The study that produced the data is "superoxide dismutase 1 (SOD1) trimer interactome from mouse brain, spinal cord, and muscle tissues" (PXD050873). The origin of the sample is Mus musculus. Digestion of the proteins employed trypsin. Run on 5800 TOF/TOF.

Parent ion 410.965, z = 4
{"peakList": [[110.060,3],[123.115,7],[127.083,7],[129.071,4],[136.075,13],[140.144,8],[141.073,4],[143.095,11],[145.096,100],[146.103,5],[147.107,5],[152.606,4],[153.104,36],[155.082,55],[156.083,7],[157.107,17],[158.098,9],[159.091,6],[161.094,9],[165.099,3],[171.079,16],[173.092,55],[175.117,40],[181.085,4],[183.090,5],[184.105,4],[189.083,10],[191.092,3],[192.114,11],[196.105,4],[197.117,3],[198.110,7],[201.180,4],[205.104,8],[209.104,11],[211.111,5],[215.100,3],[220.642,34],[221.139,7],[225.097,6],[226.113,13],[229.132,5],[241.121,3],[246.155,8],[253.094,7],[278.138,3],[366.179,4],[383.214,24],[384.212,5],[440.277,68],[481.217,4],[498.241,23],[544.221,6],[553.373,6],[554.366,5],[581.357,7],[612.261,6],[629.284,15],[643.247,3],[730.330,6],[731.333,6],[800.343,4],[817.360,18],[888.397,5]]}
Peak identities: 136.075 = immonium Y | 157.107 = y1-H2O | 175.117 = y1 | 192.114 = y3^2 | 229.132 = y2-NH3 | 246.155 = y2 | 383.214 = y3 | 384.212 = y3 13C | 440.277 = a1 | 481.217 = y4-NH3 | 498.241 = y4 | 581.357 = b2 | 612.261 = y5-NH3 | 629.284 = y5 | 730.330 = y6 | 800.343 = y7-NH3 | 817.360 = y7 | 888.397 = y8
Match: (+304.21)-YLATASTMDHAR, probability 0.99
Modified residues: an iTRAQ 8-plex tag on the N-terminus; Elemental formula: C63[13C]7H113N20[15N]O22S; Calculated monoisotopic mass: 1639.8295 Da; Bond coverage: 9 of 11; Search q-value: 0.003; Species: Mus musculus